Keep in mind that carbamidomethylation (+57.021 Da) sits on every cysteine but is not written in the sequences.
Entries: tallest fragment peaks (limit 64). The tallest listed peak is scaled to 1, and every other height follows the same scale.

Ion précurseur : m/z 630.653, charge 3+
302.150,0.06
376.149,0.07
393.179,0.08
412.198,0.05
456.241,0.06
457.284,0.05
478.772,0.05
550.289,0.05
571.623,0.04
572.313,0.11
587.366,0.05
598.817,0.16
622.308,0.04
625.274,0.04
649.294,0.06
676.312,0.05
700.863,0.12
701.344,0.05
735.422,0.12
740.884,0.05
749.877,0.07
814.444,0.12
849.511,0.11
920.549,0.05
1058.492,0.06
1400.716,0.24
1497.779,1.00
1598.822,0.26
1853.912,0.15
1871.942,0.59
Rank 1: QYTPGFPGDLIEDGPKR - 99%
Modifications: none | Formula: C85H128N22O27 | Share of listed intensity explained: 62% | Bonds covered: 8 of 16 | From protein: Virion protein (A0A6M4B7P5) | Protein positions: 9-25 | Observed mass: 1888.937 Da
Peak identities: int(PGF) at 302.150 | b(3)-NH3 at 376.149 | b(3) at 393.179 | y(4) at 457.284 | y(10)++ at 550.289 | y(5) at 572.313 | y(11)++ at 598.817 | b(6)-H2O at 676.312 | y(13)++ at 700.863 | y(14)-NH3++ at 740.884 | y(7) at 814.444 | b(10)-H2O at 1058.492 | y(13) at 1400.716 | y(14) at 1497.779 | y(15) at 1598.822

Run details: For digestion, trypsin was used. Spectra from timsTOF HT.